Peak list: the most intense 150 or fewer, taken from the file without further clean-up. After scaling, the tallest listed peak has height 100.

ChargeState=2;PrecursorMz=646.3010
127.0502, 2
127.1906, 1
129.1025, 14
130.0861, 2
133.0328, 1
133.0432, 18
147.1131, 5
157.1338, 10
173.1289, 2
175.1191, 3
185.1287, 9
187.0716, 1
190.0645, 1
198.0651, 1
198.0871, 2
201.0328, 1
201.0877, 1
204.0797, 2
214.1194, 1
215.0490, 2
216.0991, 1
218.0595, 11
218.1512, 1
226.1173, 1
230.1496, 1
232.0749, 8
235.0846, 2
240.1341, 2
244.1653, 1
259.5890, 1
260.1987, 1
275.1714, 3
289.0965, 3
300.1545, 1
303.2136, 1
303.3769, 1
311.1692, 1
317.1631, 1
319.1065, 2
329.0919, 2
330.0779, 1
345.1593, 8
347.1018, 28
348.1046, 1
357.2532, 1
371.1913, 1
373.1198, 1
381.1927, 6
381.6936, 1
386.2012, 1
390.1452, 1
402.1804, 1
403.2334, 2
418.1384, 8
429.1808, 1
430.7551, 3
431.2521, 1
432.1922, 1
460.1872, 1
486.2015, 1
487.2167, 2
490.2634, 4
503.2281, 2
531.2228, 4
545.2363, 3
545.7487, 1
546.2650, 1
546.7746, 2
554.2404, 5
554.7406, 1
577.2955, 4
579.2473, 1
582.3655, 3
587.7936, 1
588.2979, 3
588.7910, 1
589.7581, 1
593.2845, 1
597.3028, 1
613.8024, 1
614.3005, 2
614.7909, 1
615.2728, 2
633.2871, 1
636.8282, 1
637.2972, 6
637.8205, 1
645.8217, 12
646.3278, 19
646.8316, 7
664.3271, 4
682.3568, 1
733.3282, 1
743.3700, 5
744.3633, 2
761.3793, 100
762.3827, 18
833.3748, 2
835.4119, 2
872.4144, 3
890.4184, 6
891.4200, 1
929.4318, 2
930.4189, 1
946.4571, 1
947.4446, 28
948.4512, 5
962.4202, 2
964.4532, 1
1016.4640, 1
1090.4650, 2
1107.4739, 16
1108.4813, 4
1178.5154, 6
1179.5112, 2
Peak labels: y1 147.1131; y2 218.1512; y3 275.1714; y4 403.2334; y5 490.2634; y6 577.2955; y7 664.3271; y8 761.3793; y8^2+ 381.1927; y9 890.4184; y10 947.4446; y11 1107.4739; y11^2+ 554.2404; y12 1178.5154; y12^2+ 589.7581; b2 185.1287; b3 345.1593; b4 402.1804; b5 531.2228; y1-18 129.1025; y1-17 130.0861; y4-17 386.2012; y8-18 743.3700; y9-18 872.4144; y10-18 929.4318; y10-17 930.4189; y11-18^2+ 545.2363; a2 157.1338; a3 317.1631; a5 503.2281; precursor-18^2+ 637.2972; internal GE 187.0716; internal C[+57.0215]G-28 190.0645; internal SQ-18 198.0871; internal AC[+57.0215]-28 204.0797; internal SQ 216.0991; internal C[+57.0215]G 218.0595; internal AC[+57.0215] 232.0749; internal AC[+57.0215]G 289.0965; internal C[+57.0215]GE-18 329.0919; internal C[+57.0215]GE 347.1018; internal AC[+57.0215]GE 418.1384; internal PSSSQ 487.2167; immonium C(cam) 133.0432; internal C[+57.0215]GE isotope 348.1046; y8^2+ isotope 381.6936; y11^2+ isotope 554.7406; y8 isotope 762.3827; y9 isotope 891.4200; y10 isotope 948.4512; y11 isotope 1108.4813; y12 isotope 1179.5112
Assignment: IAC[+57.0215]GEPSSSQGAK
Assignment confidence: secure, 99%
Precursor error: +0.0 ppm; Intensity explained: 77%; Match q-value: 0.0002; Organism: Stylophora pistillata; Measured neutral mass: 1290.587 Da; Order not fixed by the main ion series: none

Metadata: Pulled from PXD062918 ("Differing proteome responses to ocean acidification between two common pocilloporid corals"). Sample origin: Stylophora pistillata. Experimental condition: material: whole body tissue; treatment: seawater pCO2 ~480 ppm (control); time: 62 days; medium: seawater at 28 C; method: Q Exactive HF, label-free. Digestion of the proteins employed trypsin. Frag. method: HCD.